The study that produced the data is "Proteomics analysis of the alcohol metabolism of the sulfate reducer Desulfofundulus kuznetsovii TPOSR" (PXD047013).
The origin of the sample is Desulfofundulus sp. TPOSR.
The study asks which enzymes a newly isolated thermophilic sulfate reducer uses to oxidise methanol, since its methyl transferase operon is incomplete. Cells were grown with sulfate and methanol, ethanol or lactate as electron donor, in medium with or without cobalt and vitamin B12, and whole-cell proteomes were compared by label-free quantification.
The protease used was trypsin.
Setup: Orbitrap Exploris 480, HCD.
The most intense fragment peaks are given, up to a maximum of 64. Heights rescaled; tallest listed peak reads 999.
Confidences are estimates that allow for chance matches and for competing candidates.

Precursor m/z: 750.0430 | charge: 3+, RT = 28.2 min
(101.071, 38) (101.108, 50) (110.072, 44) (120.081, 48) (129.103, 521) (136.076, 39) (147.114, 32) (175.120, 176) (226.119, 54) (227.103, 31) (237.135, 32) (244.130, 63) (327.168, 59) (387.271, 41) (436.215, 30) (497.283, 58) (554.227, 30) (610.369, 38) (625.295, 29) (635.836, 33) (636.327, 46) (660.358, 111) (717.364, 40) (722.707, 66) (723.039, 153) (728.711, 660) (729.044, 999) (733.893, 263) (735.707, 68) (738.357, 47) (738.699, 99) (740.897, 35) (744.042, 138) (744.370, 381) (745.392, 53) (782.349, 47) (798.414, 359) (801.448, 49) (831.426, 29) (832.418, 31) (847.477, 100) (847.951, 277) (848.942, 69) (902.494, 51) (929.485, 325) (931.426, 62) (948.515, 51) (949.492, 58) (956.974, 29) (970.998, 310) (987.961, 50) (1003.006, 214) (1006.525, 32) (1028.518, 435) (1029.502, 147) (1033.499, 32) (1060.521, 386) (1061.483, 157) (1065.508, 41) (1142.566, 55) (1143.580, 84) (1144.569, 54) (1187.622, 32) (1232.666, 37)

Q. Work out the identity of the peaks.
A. 101.108 is a1, 120.081 is F immonium, 136.076 is Y immonium, 175.120 is y1, 226.119 is b2-H2O, 227.103 is b2-NH3, 244.130 is b2, 327.168 is b3-CH4SO, 387.271 is y3, 554.227 is b4, 660.358 is y12++, 728.711 is p-CH4SO+++, 729.044 is p-CH4SO+++ iso1, 733.893 is y13++, 744.042 is p-H2O+++, 744.370 is p-NH3+++, 782.349 is b6, 798.414 is y14++, 847.477 is y7, 847.951 is y15++, 929.485 is y16++, 931.426 is b16++, 948.515 is y8, 970.998 is y17-CH4SO++, 987.961 is b17++, 1003.006 is y17++, 1028.518 is y18-CH4SO++, 1060.521 is y18++

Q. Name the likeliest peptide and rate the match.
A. KDM[Oxidation]YVEFGGTRTPSFELVR
Confidence in the match: confident, 99%